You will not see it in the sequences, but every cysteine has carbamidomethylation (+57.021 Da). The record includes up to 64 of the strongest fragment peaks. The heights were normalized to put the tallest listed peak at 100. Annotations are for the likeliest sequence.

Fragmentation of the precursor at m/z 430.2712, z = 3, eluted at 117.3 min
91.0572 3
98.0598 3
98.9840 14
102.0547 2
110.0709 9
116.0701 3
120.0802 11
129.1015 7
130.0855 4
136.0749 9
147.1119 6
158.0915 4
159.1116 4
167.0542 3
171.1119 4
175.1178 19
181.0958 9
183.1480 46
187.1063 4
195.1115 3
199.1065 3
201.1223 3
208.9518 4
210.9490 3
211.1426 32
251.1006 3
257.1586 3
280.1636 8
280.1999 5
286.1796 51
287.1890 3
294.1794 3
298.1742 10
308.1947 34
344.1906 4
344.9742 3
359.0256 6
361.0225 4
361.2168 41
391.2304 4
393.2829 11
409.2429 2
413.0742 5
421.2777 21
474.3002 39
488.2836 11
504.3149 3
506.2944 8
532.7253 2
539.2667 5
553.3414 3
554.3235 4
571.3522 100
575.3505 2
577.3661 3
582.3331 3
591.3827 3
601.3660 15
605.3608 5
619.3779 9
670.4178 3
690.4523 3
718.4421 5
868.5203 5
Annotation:
ion	m/z
y1-NH3	158.0915
int SV-CO	159.1116
int PT-CO	171.1119
y1	175.1178
int PT-H2O	181.0958
a2	183.1480
int SV	187.1063
int PP	195.1115
int PT	199.1065
int TV	201.1223
b2	211.1426
y2-NH3	257.1586
int PTV-H2O	280.1636
a3	280.1999
y5²⁺	286.1796
int PTV	298.1742
b3	308.1947
y3-NH3	344.1906
y3	361.2168
a4	393.2829
int PIPT	409.2429
b4	421.2777
y4	474.3002
int PPIPT	506.2944
y5-H2O	553.3414
y5-NH3	554.3235
y5	571.3522
a6	591.3827
b6-H2O	601.3660
int PPIPTV	605.3608
b6	619.3779
y6	670.4178
a7	690.4523
b7	718.4421
y8	868.5203
Likeliest peptide: LPPIPTVPLSVR 0.99
Chemical formula: C61H105N15O15
Calculated mass: 1287.7915 Da
Backbone bonds with an ion: 8 of 11
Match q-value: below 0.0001
Neutral mass: 1287.792 Da
Residues the ladder does not order: L1-P2, P5-T6, S10-V11

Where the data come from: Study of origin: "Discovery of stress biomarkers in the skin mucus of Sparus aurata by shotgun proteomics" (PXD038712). Sample from Sparus aurata. Recorded for this sample: material: skin mucus; treatment: hypoxia. The enzyme used for digestion was trypsin. The instrument was Q Exactive.